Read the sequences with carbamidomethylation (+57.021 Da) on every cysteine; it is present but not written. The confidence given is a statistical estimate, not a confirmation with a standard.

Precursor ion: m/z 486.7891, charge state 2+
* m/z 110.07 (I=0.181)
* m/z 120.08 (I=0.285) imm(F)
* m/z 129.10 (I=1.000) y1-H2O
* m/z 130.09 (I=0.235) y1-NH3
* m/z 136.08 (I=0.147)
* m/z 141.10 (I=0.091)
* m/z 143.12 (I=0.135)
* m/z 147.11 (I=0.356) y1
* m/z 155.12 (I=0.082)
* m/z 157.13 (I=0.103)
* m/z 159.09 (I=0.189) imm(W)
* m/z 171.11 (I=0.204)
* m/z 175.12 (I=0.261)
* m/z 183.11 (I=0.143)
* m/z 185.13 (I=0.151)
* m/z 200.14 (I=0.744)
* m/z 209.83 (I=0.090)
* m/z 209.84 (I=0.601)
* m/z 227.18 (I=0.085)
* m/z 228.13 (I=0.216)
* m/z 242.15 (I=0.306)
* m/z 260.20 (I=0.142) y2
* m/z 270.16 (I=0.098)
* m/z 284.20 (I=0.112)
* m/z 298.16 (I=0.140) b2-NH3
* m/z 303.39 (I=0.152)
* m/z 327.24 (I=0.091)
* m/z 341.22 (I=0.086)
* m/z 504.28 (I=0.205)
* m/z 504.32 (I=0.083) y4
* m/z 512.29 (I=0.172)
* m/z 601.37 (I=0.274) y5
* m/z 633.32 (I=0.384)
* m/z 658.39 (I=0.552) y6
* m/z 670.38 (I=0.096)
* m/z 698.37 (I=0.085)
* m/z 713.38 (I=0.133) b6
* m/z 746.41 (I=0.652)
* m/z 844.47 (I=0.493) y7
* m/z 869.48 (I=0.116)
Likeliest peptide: KWGPPFLK
Estimated confidence: firm, 99%
Elemental formula: C50H73N11O9
Monoisotopic mass: 971.5593 Da
Error: +4.5 ppm
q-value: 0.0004
Precursor neutral mass: 971.564 Da
Order taken from the database: P5-F6

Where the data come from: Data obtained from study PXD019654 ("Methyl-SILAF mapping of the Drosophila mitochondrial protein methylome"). In terms of species, the sample is from Drosophila melanogaster. Protein cleavage by trypsin. Peptide fragmentation: HCD.